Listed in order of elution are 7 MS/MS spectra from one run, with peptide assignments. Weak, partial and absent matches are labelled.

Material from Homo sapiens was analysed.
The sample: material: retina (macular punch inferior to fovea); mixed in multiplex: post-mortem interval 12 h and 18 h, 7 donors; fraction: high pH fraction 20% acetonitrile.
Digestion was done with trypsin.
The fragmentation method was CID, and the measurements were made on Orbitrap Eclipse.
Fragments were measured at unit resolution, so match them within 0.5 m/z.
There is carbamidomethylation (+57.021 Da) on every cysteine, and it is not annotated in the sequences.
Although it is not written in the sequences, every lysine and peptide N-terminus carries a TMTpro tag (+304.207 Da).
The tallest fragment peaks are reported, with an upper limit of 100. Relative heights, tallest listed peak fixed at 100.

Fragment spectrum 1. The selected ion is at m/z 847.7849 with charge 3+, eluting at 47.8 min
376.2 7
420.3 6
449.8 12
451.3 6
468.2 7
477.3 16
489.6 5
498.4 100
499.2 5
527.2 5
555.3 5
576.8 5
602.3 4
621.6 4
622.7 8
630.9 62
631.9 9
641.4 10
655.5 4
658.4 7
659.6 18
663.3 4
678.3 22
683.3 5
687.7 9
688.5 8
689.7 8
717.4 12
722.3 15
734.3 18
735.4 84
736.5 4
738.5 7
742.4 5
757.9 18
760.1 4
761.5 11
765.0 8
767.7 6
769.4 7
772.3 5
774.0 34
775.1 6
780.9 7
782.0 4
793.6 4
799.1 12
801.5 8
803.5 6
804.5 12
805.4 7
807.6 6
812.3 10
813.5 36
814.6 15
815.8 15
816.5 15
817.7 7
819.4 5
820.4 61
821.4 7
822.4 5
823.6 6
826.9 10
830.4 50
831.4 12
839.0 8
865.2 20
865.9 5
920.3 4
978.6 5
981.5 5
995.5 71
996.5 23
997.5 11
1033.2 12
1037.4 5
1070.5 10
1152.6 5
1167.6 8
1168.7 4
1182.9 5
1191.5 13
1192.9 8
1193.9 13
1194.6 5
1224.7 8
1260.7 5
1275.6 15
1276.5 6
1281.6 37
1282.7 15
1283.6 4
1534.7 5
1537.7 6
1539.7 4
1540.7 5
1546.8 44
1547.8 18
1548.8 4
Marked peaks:
376.2  y_3
801.5  y_7
449.8  y_8(2+)
995.5  y_9
498.4  y_9(2+)
1260.7  y_12
630.9  y_12(2+)
659.6  y_13(2+)
687.7  y_14(2+)
780.9  y_16(2+)
816.5  y_17(2+)
865.2  y_18(2+)
742.4  b_5
813.5  b_6
981.5  b_8
1167.6  b_10
1224.7  b_11
1281.6  b_12
641.4  b_12(2+)
738.5  b_14(2+)
1546.8  b_15
774.0  b_15(2+)
765.0  b_15-H2O(2+)
477.3  b_2 or y_4
1033.2  b_20(2+) or y_22(2+)
814.6  b_6+i
996.5  y_9+i
1168.7  b_10+i
1282.7  b_12+i
1547.8  b_15+i
Possible identities:
* TAPPAAPAGEGGPPAPPPNLTSNR (99%)
PTMs: only the fixed ones
Cleavages seen: 12 of 23
Neutral mass: 2540.333 Da

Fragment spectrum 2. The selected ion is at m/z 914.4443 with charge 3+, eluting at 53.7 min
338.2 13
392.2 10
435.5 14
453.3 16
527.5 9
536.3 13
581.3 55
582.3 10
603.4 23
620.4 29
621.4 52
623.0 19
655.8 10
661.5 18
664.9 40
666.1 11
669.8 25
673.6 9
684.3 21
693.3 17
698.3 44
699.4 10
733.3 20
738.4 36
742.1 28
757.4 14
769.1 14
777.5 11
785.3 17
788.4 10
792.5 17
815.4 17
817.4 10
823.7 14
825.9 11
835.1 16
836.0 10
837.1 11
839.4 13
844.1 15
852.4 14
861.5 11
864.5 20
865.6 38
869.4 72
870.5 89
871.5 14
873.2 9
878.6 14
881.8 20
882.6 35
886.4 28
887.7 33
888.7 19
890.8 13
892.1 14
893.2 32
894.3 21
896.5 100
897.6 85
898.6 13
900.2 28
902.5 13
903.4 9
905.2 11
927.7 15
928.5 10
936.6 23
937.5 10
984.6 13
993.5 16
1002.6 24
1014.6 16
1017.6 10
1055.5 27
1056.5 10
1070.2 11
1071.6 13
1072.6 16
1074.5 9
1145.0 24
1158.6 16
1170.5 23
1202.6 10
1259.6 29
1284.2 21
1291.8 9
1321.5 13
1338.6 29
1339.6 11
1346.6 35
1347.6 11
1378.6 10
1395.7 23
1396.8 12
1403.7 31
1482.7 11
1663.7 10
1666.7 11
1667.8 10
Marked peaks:
338.2  y_2
453.3  y_3
581.3  y_4
738.4  y_5
869.4  y_6
1055.5  y_8
1170.5  y_9
1338.6  y_11
669.8  y_11(2+)
1395.7  y_12
698.3  y_12(2+)
1482.7  y_13
792.5  y_14(2+)
864.5  y_16(2+)
936.6  y_18(2+)
1070.2  y_21(2+)
392.2  b_1
603.4  b_4
757.4  b_6
870.5  b_7
1014.6  b_9
1071.6  b_10
1158.6  b_11
1259.6  b_12
1346.6  b_13
1403.7  b_14
844.1  b_17(2+)
887.7  b_18(2+)
1002.6  b_20(2+)
1145.0  b_22(2+)
1202.6  b_23(2+)
1284.2  b_24(2+)
1321.5  y_11-NH3
664.9  b_13-H2O(2+)
777.5  b_16-H2O(2+)
878.6  b_18-H2O(2+)
621.4  y_10(2+) or b_12-H2O(2+)
742.1  y_13(2+) or b_15-H2O(2+)
852.4  y_6-NH3 or b_7-H2O
582.3  y_4+i
871.5  b_7+i
1056.5  y_8+i
1339.6  y_11+i
1347.6  b_13+i
1396.8  y_12+i
Possible identities:
* SGPGPGLGSGSTSGPADSVMR(+0.98)QDYR (90%)
PTMs: citrullination on R21
Cleavages seen: 19 of 24
Neutral mass: 2740.311 Da

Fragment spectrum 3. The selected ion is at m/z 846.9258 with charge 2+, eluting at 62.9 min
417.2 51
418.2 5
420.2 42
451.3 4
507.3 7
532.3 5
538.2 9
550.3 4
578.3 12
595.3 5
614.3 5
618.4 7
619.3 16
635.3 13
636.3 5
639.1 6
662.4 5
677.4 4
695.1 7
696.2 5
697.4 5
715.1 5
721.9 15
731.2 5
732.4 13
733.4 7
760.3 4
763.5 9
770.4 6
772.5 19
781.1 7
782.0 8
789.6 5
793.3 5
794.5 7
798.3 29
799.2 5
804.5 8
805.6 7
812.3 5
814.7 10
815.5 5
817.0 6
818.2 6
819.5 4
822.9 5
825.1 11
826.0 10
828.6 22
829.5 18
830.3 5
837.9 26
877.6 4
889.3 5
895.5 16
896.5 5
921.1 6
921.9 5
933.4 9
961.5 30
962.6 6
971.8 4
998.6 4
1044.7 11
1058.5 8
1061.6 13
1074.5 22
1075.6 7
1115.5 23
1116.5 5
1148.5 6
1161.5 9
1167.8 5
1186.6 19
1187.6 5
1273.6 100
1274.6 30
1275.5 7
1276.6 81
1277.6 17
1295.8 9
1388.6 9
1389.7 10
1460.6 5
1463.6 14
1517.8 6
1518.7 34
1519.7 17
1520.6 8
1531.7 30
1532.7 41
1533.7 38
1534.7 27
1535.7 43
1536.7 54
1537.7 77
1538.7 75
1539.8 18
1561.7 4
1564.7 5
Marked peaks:
417.2  y_3
532.3  y_4
619.3  y_5
732.4  y_6
895.5  y_7
1058.5  y_8
1115.5  y_9
1186.6  y_10
1273.6  y_11
420.2  b_1
507.3  b_2
578.3  b_3
635.3  b_4
798.3  b_5
961.5  b_6
1074.5  b_7
1161.5  b_8
1276.6  b_9
1389.7  b_10
1518.7  b_11
550.3  a_3
770.4  a_5
933.4  a_6
837.9  precursor-H2O(2+)
418.2  y_3+i
636.3  b_4+i
733.4  y_6+i
799.2  b_5+i
896.5  y_7+i
962.6  b_6+i
1075.6  b_7+i
1116.5  y_9+i
1187.6  y_10+i
1274.6  y_11+i
1277.6  b_9+i
1519.7  b_11+i
Possible identities:
* DSAGYYLSDLER (99%)
PTMs: only the fixed ones
Cleavages seen: 11 of 11
Neutral mass: 1691.837 Da

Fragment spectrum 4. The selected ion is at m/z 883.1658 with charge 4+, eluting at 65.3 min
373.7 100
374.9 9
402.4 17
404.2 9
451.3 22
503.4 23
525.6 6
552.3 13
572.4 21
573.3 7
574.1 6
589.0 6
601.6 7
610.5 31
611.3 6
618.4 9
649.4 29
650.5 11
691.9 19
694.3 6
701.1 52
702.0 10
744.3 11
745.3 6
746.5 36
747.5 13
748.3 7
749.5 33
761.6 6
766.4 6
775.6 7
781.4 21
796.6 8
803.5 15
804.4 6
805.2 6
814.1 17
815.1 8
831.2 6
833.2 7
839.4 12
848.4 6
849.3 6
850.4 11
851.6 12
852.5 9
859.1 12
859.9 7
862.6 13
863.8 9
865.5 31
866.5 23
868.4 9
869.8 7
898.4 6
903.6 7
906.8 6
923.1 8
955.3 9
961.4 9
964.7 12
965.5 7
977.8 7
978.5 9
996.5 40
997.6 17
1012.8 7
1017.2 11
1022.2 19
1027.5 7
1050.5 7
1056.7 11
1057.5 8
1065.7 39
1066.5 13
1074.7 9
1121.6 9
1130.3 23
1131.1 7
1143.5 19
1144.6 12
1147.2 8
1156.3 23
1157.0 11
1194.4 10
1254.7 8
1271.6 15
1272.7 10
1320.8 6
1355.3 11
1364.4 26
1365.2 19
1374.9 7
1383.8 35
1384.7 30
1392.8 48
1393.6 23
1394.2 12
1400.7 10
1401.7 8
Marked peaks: none
Possible identities: not identified
Neutral mass: 3528.634 Da

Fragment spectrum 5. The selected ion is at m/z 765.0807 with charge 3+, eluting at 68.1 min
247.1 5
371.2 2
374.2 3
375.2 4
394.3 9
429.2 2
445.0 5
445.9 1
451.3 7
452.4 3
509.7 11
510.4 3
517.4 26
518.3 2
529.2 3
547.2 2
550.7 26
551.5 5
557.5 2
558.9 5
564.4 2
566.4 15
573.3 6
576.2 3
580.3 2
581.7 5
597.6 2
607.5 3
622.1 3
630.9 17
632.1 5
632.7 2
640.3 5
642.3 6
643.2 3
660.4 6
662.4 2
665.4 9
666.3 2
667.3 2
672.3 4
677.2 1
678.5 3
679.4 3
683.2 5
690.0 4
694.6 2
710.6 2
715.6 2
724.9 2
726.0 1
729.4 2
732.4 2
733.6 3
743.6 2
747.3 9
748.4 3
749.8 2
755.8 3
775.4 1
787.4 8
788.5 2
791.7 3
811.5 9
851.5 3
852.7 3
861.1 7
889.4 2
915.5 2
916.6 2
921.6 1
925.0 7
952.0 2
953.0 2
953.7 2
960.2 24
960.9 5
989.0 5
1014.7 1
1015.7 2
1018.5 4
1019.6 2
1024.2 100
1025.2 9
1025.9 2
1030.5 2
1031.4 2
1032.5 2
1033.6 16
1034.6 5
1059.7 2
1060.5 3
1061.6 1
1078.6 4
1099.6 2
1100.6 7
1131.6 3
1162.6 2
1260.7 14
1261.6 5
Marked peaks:
247.1  y_2
375.2  y_3
1033.6  y_6
517.4  y_6(2+)
662.4  b_3
889.4  b_5
1018.5  b_6
509.7  b_6(2+)
1131.6  b_7
566.4  b_7(2+)
1260.7  b_8
630.9  b_8(2+)
960.2  b_11(2+)
1024.2  b_12(2+)
1019.6  b_6+i
1034.6  y_6+i
1261.6  b_8+i
Possible identities:
* EVELNELEPEKQPM (99%)
PTMs: only the fixed ones
Cleavages seen: 7 of 13
Neutral mass: 2292.220 Da

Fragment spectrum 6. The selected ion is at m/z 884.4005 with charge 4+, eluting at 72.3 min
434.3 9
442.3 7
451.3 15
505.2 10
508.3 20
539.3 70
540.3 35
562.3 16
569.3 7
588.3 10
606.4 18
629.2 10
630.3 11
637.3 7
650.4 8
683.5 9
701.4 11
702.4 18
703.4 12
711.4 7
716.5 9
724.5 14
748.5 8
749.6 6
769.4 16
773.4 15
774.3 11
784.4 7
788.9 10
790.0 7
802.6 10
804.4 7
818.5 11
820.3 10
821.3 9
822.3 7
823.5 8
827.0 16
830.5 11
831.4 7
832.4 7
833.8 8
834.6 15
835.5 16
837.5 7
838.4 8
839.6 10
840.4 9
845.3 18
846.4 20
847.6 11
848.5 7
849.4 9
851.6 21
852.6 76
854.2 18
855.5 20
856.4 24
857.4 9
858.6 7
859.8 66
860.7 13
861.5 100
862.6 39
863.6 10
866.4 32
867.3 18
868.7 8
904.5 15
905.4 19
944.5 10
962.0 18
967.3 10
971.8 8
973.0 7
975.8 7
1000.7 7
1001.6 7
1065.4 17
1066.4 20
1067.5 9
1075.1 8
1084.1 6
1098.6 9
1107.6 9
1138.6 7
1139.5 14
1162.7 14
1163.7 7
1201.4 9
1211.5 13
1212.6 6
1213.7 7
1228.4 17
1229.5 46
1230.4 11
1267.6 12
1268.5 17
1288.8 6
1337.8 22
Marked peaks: none
Possible identities: unidentified
Neutral mass: 3533.573 Da

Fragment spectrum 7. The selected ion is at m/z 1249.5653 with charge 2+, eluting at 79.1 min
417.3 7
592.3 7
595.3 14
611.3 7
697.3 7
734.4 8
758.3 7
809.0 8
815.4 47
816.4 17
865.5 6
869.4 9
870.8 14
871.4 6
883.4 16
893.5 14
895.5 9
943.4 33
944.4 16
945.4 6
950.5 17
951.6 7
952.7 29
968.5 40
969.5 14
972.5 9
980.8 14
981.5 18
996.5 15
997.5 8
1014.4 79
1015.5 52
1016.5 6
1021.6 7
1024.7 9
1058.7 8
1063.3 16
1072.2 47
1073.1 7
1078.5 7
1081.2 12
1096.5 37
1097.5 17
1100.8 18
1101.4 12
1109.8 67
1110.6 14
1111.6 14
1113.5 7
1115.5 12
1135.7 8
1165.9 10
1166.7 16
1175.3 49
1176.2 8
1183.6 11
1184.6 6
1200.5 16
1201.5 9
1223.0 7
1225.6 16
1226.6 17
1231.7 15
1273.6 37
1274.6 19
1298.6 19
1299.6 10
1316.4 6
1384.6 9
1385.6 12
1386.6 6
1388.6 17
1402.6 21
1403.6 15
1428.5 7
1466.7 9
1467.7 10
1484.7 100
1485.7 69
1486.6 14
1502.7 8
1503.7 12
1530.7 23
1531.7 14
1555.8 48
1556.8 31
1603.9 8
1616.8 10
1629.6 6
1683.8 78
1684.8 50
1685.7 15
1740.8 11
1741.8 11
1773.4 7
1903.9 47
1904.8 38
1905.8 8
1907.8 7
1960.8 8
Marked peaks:
595.3  y_6
758.3  y_7
815.4  y_8
943.4  y_9
1014.4  y_10
1113.5  y_11
1200.5  y_12
1402.6  y_14
1530.7  y_15
1629.6  y_16
697.3  b_3
869.4  b_5
968.5  b_6
1096.5  b_7
1183.6  b_8
1298.6  b_9
1385.6  b_10
1484.7  b_11
1555.8  b_12
1683.8  b_13
1740.8  b_14
1903.9  b_15
1960.8  b_16
996.5  y_10-H2O
1384.6  y_14-H2O
950.5  b_6-H2O
1078.5  b_7-H2O
1166.7  b_8-NH3
1466.7  b_11-H2O
1467.7  b_11-NH3
816.4  y_8+i
944.4  y_9+i
969.5  b_6+i
1015.5  y_10+i
1097.5  b_7+i
1184.6  b_8+i
1201.5  y_12+i
1299.6  b_9+i
1386.6  b_10+i
1403.6  y_14+i
1485.7  b_11+i
1531.7  y_15+i
1556.8  b_12+i
1684.8  b_13+i
1741.8  b_14+i
1904.8  b_15+i
Possible identities:
* NYDGDVQSDSVAQGYGSLGMM (99%)
PTMs: only the fixed ones
Cleavages seen: 13 of 20
Neutral mass: 2497.116 Da